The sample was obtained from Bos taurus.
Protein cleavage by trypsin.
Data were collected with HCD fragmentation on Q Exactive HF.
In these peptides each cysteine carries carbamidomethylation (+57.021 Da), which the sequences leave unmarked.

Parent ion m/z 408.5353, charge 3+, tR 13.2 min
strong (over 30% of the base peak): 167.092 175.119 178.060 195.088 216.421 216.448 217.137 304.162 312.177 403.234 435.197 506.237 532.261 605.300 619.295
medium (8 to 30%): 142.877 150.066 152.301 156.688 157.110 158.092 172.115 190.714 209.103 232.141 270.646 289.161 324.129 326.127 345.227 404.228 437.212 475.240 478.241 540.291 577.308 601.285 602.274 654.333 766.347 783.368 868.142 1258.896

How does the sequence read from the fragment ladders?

Precursor at m/z 408.5353 and 3+, hence neutral mass 1222.584 Da.

y series, C-terminal end first, starting from the mass of water plus a proton (19.018):
y1 175.119: +156.101 = R
y2 312.177: +137.058 = H
y3 475.240: +163.063 = Y
y4 532.261: +57.021 = G
y5 619.295: +87.034 = S
End of the y ladder to MH+: 604.30 = unidentified residues

b ions read from the N-terminal end; the starting point is a proton (1.007):
b? 435.197: +434.190 = unidentified residues
b? 506.237: +71.040 = A
b? 605.300: +99.063 = V

These steps get as far as [gap 434.190]AVSGYHR, leaving the gaps open.

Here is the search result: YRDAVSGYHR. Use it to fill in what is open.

The gap of 434.190 is YRD, calculated 434.191.
Calculated mass 1222.584 Da; observed 1222.584 Da.

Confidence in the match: near certain
Interpreted peaks:
y1-H2O 157.110
y1-NH3 158.092
y1 175.119
y2 312.177
b3 435.197
y3 475.240
a4 478.241
b4 506.237
y4 532.261
a5 577.308
y5-H2O 601.285
y5-NH3 602.274
b5 605.300
y5 619.295